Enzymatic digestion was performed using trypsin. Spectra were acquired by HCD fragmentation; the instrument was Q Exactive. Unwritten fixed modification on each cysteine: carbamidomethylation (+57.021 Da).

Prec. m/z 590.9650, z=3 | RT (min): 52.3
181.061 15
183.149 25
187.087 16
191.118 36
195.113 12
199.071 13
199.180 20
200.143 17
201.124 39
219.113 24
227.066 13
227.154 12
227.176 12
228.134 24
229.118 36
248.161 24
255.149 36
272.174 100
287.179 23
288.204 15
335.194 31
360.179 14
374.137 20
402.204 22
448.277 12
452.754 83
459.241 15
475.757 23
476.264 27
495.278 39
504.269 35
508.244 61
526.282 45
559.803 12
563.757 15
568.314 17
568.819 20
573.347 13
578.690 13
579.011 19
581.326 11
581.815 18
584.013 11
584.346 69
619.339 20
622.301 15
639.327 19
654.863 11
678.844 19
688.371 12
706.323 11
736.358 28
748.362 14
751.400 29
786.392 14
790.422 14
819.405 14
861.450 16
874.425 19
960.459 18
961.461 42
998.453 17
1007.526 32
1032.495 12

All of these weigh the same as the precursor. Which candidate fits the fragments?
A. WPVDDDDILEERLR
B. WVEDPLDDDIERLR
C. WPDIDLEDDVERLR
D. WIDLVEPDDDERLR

Answer: D
Matched b and y ions: 3 for A, 4 for B, 3 for C and 9 for D.

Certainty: strong
Explained peaks: 272.174 is a2, 287.179 is y4²⁺, 288.204 is y2, 402.204 is y6²⁺, 508.244 is y8²⁺, 563.757 is y9-H2O²⁺, 573.347 is y4, 622.301 is y10²⁺, 678.844 is y11²⁺, 688.371 is y5, 736.358 is y12²⁺, 998.453 is y8-NH3